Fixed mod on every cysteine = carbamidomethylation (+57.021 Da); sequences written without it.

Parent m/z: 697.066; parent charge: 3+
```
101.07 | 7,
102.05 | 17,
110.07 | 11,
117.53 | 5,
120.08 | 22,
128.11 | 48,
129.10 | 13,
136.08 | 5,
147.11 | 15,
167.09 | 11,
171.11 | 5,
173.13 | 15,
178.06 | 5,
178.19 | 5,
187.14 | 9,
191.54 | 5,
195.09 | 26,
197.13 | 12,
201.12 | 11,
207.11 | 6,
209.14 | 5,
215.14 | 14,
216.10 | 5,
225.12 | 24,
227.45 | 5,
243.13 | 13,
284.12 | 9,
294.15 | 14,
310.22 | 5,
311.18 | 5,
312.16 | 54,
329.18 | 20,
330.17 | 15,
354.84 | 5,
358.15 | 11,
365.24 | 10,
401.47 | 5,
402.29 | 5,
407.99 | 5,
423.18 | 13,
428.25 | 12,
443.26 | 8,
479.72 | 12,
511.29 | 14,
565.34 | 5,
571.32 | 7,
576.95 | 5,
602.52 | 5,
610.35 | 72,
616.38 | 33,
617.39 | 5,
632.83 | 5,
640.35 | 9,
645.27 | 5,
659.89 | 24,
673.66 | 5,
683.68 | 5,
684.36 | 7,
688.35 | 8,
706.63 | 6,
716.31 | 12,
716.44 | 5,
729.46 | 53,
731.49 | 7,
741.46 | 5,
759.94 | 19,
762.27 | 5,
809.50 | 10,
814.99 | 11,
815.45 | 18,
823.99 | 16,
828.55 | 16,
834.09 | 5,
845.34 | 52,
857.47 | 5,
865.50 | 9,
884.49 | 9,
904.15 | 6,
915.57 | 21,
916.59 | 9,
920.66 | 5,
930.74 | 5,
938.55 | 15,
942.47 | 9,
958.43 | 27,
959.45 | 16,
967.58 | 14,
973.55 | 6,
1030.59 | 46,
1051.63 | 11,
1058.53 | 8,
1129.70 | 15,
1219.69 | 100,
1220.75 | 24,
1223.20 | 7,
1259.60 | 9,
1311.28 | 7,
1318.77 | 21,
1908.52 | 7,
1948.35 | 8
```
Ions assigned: 147.11 y1; 1219.69 y11; 610.35 y11++; 1318.77 y12; 659.89 y12++; 716.44 y13++; 759.94 y14++; 243.13 b2; 330.17 b3; 443.26 b4; 129.10 y1-H2O; 815.45 y15-NH3++; 225.12 b2-H2O; 312.16 b3-H2O; 128.11 a1; 215.14 a2; 329.18 internal-SIQ; 428.25 internal-QSIV; 101.07 imm Q; 102.05 imm E; 110.07 imm H
Proposed peptides:
  (+42.01)-ISSIQSIVPALEIANAHRK [high, 90%]
Calculated monoisotopic mass: 2088.1691 Da
Bonds covered: 8 of 18
Source protein: 60 kDa heat shock protein, mitochondrial (HSPD1, P10809)
Taxon: Homo sapiens
Order taken from the database: I1-S2, P9-R18

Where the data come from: Species sampled: Homo sapiens. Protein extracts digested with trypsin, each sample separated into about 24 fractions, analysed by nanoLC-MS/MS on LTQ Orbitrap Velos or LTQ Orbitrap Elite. The protease used was trypsin. Frag. method: HCD.